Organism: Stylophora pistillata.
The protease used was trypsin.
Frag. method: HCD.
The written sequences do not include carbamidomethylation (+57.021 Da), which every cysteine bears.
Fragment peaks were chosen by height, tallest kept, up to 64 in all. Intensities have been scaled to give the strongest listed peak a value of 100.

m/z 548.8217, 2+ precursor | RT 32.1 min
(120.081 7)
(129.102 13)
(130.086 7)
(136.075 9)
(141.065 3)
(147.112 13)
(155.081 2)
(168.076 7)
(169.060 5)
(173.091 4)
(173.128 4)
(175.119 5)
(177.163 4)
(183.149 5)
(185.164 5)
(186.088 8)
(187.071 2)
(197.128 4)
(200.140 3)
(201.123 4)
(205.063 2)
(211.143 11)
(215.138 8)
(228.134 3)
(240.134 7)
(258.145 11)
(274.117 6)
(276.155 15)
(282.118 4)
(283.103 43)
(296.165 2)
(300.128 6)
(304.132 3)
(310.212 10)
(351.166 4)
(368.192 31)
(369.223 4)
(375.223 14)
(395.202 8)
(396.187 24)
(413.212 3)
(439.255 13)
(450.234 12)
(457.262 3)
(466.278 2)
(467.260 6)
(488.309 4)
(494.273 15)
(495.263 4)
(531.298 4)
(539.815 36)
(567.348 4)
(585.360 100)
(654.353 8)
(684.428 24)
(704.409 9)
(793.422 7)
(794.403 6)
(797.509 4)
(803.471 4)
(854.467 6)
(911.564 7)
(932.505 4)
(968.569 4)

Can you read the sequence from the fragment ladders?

With m/z 548.8217 and charge 2+, the precursor has a neutral mass of 1095.629 Da.

Starting from water plus a proton (19.018), the y series reads from the C-terminus:
y1 147.112: +128.094 = K
y2 276.155: +129.043 = E
y3 375.223: +99.068 = V
y4 488.309: +113.086 = L/I
y5 585.360: +97.051 = P
y6 684.428: +99.068 = V
y7 797.509: +113.081 = L/I
y8 911.564: +114.055 = N
y9 968.569: +57.005 = G
From the last y ion up to MH+: 128.07 = Q

Here is the b series, read from the N-terminus and starting from a proton (1.007):
b2 186.088: +185.081 = a gap that may be A + N, or G + Q (this step gives no order)
b3 300.128: +114.040 = N
b4 413.212: +113.084 = L/I

The sequence assigned to this spectrum is QGNLVPLVEK, and its computed mass is 1095.629 Da. Telling L from I takes more than these masses.

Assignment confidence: very high, 99%
Peak identities:
m/z 147.11: y1
m/z 276.16: y2
m/z 375.22: y3
m/z 488.31: y4
m/z 585.36: y5
m/z 684.43: y6
m/z 797.51: y7
m/z 911.56: y8
m/z 968.57: y9
m/z 186.09: b2
m/z 300.13: b3
m/z 413.21: b4
m/z 129.10: y1-H2O
m/z 130.09: y1-NH3
m/z 258.15: y2-H2O
m/z 567.35: y5-H2O
m/z 168.08: b2-H2O
m/z 169.06: b2-NH3
m/z 282.12: b3-H2O
m/z 283.10: b3-NH3
m/z 395.20: b4-H2O
m/z 396.19: b4-NH3
m/z 494.27: b5-H2O
m/z 495.26: b5-NH3
m/z 704.41: b7-H2O
m/z 803.47: b8-H2O
m/z 932.51: b9-H2O
m/z 539.82: prec-H2O 2+
m/z 183.15: internal PL-CO
m/z 197.13: internal VP
m/z 200.14: internal NL-CO
m/z 211.14: internal PL
m/z 228.13: internal NL
m/z 310.21: internal LVP
m/z 439.26: internal PLVE